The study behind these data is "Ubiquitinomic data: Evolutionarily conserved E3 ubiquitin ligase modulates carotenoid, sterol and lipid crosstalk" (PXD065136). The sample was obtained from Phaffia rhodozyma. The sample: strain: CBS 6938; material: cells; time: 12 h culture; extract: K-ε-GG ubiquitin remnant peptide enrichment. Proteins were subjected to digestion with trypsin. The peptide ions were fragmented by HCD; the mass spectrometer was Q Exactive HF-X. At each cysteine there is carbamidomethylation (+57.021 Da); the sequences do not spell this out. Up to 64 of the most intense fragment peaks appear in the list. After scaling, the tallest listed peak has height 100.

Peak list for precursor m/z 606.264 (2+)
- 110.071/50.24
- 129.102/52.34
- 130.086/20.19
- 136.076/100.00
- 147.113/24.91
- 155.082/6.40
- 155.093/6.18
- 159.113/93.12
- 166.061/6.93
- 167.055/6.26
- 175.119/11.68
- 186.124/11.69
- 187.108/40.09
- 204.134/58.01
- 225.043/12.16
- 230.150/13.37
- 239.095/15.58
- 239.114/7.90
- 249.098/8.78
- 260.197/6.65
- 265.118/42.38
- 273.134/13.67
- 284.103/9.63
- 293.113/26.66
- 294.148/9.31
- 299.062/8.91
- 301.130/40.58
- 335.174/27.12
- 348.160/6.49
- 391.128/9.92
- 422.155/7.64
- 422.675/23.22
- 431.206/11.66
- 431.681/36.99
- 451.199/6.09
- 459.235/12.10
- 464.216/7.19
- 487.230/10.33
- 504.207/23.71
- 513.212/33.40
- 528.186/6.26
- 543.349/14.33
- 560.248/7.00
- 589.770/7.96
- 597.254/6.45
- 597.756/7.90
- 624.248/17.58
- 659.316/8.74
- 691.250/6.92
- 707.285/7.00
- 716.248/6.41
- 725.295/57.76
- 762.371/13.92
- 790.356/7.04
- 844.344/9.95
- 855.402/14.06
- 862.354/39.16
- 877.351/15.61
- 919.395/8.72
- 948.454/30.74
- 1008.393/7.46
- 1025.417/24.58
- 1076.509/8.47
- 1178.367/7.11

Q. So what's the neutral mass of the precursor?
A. 1210.513 Da, the result of (m/z minus 1.00728) times 2.

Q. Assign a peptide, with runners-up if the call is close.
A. SVYHTCEMGK
How sure: high, 99%
Alternatives: none close

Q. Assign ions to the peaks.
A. 110.071 [Imm-H]; 129.102 [y1-H2O+]; 130.086 [y1-NH3+]; 136.076 [Imm-Y]; 147.113 [y1+]; 159.113 [a2+]; 186.124 [y2-H2O+]; 187.108 [b2+]; 204.134 [y2+]; 239.114 [int(HT)]; 273.134 [int(YH-CO)]; 301.130 [int(YH)]; 335.174 [y3+]; 391.128 [int(TCE)]; 422.675 [y7-H2O++]; 431.681 [y7++]; 459.235 [a4+]; 464.216 [y4+]; 487.230 [b4+]; 504.207 [y8-H2O++]; 513.212 [y8++]; 528.186 [int(HTCE)]; 597.254 [precursor-H2O++]; 597.756 [precursor-H2O++ isotope]; 624.248 [y5+]; 707.285 [y6-H2O+]; 725.295 [y6+]; 844.344 [y7-H2O+]; 862.354 [y7+]; 877.351 [b7+]; 1008.393 [b8+]; 1025.417 [y8+]

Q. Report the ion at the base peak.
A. Identity of m/z 136.076: Imm-Y - the immonium ion of tyrosine.